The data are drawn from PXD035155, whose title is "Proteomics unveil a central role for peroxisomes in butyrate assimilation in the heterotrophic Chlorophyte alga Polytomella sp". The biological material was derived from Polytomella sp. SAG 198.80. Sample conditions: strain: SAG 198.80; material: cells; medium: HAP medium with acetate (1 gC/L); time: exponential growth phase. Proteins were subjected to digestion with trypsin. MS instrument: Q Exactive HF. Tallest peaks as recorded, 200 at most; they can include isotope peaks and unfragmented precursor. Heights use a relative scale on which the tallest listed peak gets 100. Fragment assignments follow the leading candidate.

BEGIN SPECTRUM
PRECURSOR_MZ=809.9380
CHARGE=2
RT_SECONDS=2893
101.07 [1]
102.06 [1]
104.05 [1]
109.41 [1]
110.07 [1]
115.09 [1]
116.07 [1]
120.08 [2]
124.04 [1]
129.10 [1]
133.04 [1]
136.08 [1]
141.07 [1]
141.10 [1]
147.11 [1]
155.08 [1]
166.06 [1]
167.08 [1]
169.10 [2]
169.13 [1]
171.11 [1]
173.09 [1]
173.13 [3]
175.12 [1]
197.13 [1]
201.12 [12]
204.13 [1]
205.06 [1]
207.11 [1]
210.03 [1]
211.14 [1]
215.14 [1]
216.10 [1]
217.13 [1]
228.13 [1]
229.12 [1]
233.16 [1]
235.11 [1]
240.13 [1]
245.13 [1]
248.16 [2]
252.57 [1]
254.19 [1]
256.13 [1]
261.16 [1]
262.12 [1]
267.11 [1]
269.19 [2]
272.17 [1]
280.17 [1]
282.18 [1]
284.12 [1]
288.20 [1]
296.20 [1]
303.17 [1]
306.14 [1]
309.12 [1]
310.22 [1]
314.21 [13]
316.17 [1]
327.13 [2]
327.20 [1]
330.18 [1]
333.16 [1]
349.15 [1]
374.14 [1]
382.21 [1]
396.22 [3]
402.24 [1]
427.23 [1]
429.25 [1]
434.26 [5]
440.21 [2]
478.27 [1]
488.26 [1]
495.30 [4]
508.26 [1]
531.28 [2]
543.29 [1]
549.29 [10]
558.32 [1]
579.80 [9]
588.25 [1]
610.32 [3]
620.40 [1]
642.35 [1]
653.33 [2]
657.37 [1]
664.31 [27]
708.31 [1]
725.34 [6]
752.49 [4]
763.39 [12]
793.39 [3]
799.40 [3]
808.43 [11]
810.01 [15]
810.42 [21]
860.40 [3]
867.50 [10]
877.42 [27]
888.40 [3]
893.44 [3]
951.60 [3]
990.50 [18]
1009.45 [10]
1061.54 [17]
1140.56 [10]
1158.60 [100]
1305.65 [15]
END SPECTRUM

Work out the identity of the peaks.
ion	m/z
y1	147.11
y2	248.16
y4	434.26
y5	549.29
y6	664.31
y7	763.39
y8	877.42
y9	990.50
y10	1061.54
y10^2+	531.28
y11	1158.60
y11^2+	579.80
y12	1305.65
y12^2+	653.33
b2	201.12
b3	314.21
b5	558.32
y1-H2O	129.10
y8-NH3	860.40
b3-H2O	296.20
a2	173.13
internal-PA-CO	141.10
internal-PA	169.10
internal-FP-CO	217.13
internal-IN	228.13
internal-LF-CO	233.16
internal-FP	245.13
internal-LF	261.16
internal-PAI	282.18
internal-FPA	316.17
internal-INV	327.20
internal-PAIN	396.22
internal-PAINVN(deam)	610.32
imm F	120.08

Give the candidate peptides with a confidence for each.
{"SLLFPAINVN(deam)DSVTK": "high"}

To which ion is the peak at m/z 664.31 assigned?
Ion y6 is the peak at m/z 664.31: the last 6 residues (NDSVTK), charge 1+.

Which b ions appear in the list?
b2, b3 and b5.